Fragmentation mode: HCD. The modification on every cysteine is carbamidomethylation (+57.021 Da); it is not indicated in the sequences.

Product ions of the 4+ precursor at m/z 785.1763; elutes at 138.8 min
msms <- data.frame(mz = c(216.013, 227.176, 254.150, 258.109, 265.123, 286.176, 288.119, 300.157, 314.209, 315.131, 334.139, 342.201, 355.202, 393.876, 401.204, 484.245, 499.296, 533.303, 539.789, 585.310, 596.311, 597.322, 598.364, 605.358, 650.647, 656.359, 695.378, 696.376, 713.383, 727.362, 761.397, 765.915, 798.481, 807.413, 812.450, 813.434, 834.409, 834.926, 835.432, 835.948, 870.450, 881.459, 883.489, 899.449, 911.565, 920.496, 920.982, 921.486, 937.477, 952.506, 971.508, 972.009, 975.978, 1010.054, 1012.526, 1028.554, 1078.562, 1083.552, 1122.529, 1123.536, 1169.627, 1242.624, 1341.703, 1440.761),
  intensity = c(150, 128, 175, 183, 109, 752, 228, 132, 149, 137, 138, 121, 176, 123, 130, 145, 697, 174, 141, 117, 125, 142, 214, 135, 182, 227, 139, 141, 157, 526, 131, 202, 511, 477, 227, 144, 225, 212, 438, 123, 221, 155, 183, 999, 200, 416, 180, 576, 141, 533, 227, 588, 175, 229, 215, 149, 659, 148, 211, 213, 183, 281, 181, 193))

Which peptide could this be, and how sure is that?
{"TALLDAAGVASLLTTAEVVVTEIPKEEKDPG": "99%"}

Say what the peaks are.
899.449: y_8, 286.176: b_3, 952.506: b_11-18, 727.362: int. PKEEKD, 1242.624: y_11, 288.119: y_3, 971.508: y_18^2, 656.359: b_7, 812.450: b_9, 870.450: y_16^2, 1012.526: y_9, 1440.761: y_13, 883.489: b_10, 258.109: int. DAA, 1341.703: y_12, 920.982: y_17^2, 713.383: b_8, 314.209: int. SLL, 695.378: b_8-18, 315.131: int. DAAG, 300.157: int. LDA, 401.204: int. TAEV, 342.201: int. LLD